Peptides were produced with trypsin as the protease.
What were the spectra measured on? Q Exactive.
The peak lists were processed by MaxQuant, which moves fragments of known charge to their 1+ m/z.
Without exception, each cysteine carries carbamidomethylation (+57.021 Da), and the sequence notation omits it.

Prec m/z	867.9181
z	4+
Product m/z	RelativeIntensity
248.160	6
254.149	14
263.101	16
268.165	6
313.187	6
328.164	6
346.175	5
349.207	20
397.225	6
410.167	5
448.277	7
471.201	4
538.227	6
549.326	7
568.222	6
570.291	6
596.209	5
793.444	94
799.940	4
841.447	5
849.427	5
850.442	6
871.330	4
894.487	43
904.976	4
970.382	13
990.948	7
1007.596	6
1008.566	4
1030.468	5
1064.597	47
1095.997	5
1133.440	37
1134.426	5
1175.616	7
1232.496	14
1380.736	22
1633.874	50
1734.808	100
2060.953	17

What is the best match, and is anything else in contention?
FDFQGTCNYVLATTGCPGVSTQGLTPFTVTTK (high, 99%)

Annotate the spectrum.
y2 at 248.160 | int PGV at 254.149 | b2 at 263.101 | int TPF-H2O at 328.164 | int TPF at 346.175 | y3 at 349.207 | y7²⁺ at 397.225 | b3 at 410.167 | y4 at 448.277 | b4 at 538.227 | y5 at 549.326 | int PGVSTQ at 570.291 | y7 at 793.444 | y8 at 894.487 | b8 at 970.382 | y10 at 1064.597 | b9 at 1133.440 | y11-NH3 at 1175.616 | b10 at 1232.496 | y13 at 1380.736 | y16 at 1633.874

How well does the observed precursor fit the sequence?
Error in ppm: +1.6 (calculated m/z 867.9167).

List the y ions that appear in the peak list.
y2, y3, y4, y5, y7, y8, y10, y13 and y16.